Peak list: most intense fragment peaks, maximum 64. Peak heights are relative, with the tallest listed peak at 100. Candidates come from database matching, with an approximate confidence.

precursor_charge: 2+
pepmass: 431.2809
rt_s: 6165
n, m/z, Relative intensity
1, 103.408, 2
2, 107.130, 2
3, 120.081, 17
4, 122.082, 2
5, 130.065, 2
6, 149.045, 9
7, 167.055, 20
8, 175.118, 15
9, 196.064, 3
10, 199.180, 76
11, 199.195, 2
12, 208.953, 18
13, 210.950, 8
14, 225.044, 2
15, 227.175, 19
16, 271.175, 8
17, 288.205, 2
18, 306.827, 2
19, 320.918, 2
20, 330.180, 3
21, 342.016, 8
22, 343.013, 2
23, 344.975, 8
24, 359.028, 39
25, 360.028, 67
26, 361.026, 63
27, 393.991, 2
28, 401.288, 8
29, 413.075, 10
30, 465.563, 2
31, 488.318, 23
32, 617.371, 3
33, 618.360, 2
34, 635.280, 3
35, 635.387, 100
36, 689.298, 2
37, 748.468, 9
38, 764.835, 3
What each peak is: 175.118 y1 +R | 288.205 y2 +L | 401.288 y3 +L | 488.318 y4 +S | 635.387 y5 +F | 748.468 y6 +I | 227.175 b2 +LI | 271.175 y2-NH3 | 617.371 y5-H2O | 618.360 y5-NH3 | 199.180 a2 | 120.081 imm(F)
Best hit: LIFSLLR 0.98
Modified residues: none; Elemental formula: C42H72N10O9; Calculated monoisotopic mass: 860.5484 Da; Precursor mass error: -1.3 ppm; Matched intensity: 50%; Neutral mass: 860.547 Da; Residues whose order the peaks leave open: none

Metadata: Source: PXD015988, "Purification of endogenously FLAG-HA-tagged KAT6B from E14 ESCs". The sample was taken from Mus musculus. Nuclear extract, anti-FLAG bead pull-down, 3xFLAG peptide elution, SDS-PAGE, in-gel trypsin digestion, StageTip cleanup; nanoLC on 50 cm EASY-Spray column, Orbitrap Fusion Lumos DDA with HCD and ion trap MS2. Enzymatic digestion was performed using trypsin. Tandem mass spectra were obtained on Orbitrap Fusion Lumos by means of HCD fragmentation.